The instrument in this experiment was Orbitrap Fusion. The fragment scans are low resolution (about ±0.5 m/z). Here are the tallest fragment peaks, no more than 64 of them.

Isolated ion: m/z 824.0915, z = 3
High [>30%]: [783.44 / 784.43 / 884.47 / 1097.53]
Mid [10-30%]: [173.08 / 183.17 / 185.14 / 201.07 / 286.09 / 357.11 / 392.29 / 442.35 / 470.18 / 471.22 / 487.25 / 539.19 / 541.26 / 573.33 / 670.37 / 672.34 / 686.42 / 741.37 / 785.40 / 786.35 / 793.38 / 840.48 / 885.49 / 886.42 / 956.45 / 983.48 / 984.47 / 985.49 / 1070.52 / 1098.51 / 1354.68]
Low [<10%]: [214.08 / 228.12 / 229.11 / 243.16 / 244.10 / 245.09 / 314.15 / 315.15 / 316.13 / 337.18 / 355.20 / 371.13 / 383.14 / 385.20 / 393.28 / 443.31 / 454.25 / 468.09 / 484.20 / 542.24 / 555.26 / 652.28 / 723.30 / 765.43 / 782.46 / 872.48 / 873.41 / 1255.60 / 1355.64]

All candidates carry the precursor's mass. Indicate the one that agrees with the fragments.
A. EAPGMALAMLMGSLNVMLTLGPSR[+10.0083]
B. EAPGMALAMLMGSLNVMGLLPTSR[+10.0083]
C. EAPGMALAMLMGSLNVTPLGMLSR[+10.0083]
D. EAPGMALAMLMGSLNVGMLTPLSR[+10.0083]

C - EAPGMALAMLMGSLNVTPLGMLSR[+10.0083]. Number of matched b and y ions: 14 for A, 13 for B, 17 for C and 13 for D.

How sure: confident, 99%
Ions assigned: {"a2": 173.08, "y1": 185.14, "b2": 201.07, "b4-H2O": 337.18, "b4": 355.20, "y3": 385.20, "y7++": 392.29, "b5-H2O": 468.09, "b6-H2O": 539.19, "y5-H2O": 555.26, "y5": 573.33, "b7-H2O": 652.28, "b7": 670.37, "y6": 686.42, "b8-H2O": 723.30, "b8": 741.37, "y7-H2O": 765.43, "y7": 783.44, "y7 13C": 784.43, "b9": 872.48, "y8": 884.47, "y8 13C": 885.49, "y9": 983.48, "y9 13C": 984.47, "y10": 1097.53, "y13": 1354.68, "y13 13C": 1355.64}